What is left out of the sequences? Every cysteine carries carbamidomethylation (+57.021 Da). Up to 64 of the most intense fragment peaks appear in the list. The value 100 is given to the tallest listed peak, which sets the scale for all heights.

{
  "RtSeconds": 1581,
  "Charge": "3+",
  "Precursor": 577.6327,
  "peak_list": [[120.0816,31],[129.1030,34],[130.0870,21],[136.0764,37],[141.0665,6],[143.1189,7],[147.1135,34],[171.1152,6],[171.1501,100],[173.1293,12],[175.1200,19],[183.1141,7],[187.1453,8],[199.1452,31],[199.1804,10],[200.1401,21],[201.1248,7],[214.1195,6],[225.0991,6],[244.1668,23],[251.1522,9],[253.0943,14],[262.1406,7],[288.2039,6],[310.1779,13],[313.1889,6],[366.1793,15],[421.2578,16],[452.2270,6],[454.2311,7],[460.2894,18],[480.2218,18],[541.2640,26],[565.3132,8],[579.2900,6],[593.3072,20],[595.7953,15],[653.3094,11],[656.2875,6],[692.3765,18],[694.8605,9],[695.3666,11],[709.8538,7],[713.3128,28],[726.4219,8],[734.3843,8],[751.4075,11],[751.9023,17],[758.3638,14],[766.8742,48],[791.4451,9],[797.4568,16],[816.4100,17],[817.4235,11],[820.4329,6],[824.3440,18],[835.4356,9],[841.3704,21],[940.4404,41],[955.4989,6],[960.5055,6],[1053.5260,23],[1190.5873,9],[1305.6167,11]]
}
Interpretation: VVNIDHLVQGDSGSYK
Confidence: very high, 99%
Modified residues: none
Chemical formula: C75H119N21O26
Precursor mass error: +7.4 ppm
Explained intensity: 63%
Backbone bonds with an ion: 14 of 15
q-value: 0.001
Protein: Polymeric immunoglobulin receptor (PIGR, A0A9L0T780)
Protein positions: 194-209
Termini: one end was not made by the enzyme
Annotated peaks:
129.1030 y1-H2O
130.0870 y1-NH3
136.0764 imm. Y
147.1135 y1
171.1501 a2
199.1452 b2
214.1195 internal VN
225.0991 internal DH-CO
251.1522 internal HL
253.0943 internal DH
310.1779 y2
313.1889 b3
366.1793 internal IDH
454.2311 y4
480.2218 internal NIDH
541.2640 y5
595.7953 y11++
653.3094 y12++
656.2875 y6
709.8538 y13++
713.3128 y7
758.3638 y14-NH3++
766.8742 y14++
791.4451 b7
816.4100 y15++
824.3440 y8-NH3
841.3704 y8
940.4404 y9
1053.5260 y10
1190.5873 y11
1305.6167 y12

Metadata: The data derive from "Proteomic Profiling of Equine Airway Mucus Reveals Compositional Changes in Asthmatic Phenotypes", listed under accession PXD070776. The biological source of the sample is Equus caballus. Recorded for this sample: material: airway mucus from bronchoalveolar lavage fluid; extract: Alcian Blue precipitated mucus pellet, FASP tryptic digest. The peptides come from proteins digested with trypsin. Instrument = Q Exactive HF; fragmentation = HCD.